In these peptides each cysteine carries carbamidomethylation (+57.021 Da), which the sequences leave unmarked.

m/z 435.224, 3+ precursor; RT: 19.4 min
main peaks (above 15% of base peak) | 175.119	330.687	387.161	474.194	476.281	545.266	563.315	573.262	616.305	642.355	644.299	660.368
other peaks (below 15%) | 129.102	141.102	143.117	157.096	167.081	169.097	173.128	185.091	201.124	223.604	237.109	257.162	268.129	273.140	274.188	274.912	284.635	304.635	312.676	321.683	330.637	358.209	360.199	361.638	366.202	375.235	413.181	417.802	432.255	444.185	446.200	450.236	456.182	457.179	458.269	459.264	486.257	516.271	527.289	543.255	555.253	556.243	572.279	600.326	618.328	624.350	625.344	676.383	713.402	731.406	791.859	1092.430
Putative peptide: RDDSVAPSTTVR
ID confidence: high, 99%
Alternative assignments: none
Modifications: none
Chemical formula: C52H90N18O21
Intensity explained: 87%
Taxon: Dicentrarchus labrax
Fragment matches: 141.102 = int AP-CO; 157.096 = int PS-CO; 167.081 = int PS-H2O; 169.097 = int AP; 173.128 = int TV-CO; 175.119 = y1; 185.091 = int PS; 201.124 = int TV; 257.162 = y2-NH3; 274.188 = y2; 321.683 = y6-H2O^2+; 330.687 = y6^2+; 358.209 = y3-NH3; 375.235 = y3; 387.161 = b3; 446.200 = a4; 456.182 = b4-H2O; 458.269 = y4-H2O; 474.194 = b4; 476.281 = y4; 486.257 = int PSTTV; 545.266 = a5; 555.253 = b5-H2O; 563.315 = y5; 573.262 = b5; 616.305 = a6; 642.355 = y6-H2O; 644.299 = b6; 660.368 = y6; 731.406 = y7

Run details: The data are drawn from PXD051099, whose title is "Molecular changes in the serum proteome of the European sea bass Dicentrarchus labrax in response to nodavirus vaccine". Organism(s): Dicentrarchus labrax. Enzyme used for proteolysis: trypsin. Spectra were acquired on Orbitrap Exploris 480.